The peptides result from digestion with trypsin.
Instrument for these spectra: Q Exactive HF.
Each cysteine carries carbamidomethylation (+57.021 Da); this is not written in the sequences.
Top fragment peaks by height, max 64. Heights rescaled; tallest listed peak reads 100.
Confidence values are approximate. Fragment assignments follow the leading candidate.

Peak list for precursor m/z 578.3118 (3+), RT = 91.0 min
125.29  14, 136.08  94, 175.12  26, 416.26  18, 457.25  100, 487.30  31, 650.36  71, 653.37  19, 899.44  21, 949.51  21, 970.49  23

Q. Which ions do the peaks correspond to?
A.
136.08 imm(Y)
175.12 y1
416.26 y4
457.25 b4
487.30 y5
650.36 y6
653.37 b6
899.44 b8
949.51 y9
970.49 b9

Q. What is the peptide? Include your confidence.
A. SRVNPVMDALYALGAR (prob. 0.99)

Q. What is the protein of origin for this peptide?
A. ATP phosphoribosyltransferase (hisG, A0A4Y4B9A8, Microbacterium maritypicum), residues 253 to 268.

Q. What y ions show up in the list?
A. y1, y4, y5, y6 and y9.

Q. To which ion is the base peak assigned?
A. At m/z 457.25 the ion is b4, which denotes the first 4 residues (SRVN), charge 1+.

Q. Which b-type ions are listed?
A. b4, b6, b8 and b9.